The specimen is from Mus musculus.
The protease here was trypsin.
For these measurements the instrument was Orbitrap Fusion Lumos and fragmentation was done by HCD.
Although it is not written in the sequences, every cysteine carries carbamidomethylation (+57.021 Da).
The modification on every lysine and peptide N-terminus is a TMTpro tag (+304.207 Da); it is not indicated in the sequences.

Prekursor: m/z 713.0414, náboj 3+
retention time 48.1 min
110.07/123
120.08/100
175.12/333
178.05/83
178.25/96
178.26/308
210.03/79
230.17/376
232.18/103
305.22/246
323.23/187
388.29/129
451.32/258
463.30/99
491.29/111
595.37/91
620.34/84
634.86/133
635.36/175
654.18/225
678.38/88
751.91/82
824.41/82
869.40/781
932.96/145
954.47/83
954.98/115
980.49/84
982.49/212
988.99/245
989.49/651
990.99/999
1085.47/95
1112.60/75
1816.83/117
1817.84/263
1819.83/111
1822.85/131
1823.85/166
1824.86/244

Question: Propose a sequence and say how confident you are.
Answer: WEKTDSFSCNVR
Confidence: 99%
Could also be: none

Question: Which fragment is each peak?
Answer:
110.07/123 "?"
120.08/100 "Imm-F"
175.12/333 "y1"
178.05/83 "?"
178.25/96 "?"
178.26/308 "?"
210.03/79 "?"
230.17/376 "?"
232.18/103 "?"
305.22/246 "tag ion"
323.23/187 "?"
388.29/129 "?"
451.32/258 "?"
463.30/99 "a1"
491.29/111 "b1"
595.37/91 "?"
620.34/84 "b2"
634.86/133 "b5++"
635.36/175 "b5++ isotope"
654.18/225 "?"
678.38/88 "b6++"
751.91/82 "b7++"
824.41/82 "?"
869.40/781 "y7"
932.96/145 "?"
954.47/83 "?"
954.98/115 "?"
980.49/84 "?"
982.49/212 "?"
988.99/245 "?"
989.49/651 "?"
990.99/999 "?"
1085.47/95 "y9"
1112.60/75 "?"
1816.83/117 "?"
1817.84/263 "?"
1819.83/111 "?"
1822.85/131 "?"
1823.85/166 "?"
1824.86/244 "?"

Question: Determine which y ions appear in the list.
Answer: y1, y7 and y9.

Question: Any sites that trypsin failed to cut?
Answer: The enzyme failed to cut after K3, giving a count of 1.